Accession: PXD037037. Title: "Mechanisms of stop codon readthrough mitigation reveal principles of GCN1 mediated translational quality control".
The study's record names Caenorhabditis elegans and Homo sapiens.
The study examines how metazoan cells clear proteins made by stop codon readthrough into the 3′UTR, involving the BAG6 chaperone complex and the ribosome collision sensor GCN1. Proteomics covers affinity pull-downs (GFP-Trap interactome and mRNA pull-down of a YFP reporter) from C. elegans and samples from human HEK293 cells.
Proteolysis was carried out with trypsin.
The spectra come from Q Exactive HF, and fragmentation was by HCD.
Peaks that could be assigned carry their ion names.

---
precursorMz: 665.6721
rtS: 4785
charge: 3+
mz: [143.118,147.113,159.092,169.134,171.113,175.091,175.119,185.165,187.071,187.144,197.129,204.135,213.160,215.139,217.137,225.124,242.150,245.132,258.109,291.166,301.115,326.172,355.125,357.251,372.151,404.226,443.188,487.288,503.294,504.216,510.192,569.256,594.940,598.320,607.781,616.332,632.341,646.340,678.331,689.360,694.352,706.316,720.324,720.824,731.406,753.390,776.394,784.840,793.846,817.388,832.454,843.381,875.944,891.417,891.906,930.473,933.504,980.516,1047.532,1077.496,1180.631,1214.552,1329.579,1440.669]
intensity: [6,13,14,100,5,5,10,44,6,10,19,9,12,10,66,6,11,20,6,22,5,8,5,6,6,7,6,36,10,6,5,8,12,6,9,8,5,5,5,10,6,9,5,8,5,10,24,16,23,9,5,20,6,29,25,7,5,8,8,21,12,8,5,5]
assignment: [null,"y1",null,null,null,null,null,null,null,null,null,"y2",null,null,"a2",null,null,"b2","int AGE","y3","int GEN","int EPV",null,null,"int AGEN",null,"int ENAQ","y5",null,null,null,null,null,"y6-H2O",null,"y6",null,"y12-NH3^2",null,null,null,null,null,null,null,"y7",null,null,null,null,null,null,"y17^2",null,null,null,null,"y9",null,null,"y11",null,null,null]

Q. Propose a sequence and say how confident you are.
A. IMAGENAQSLNLHEPVSGK [0.99]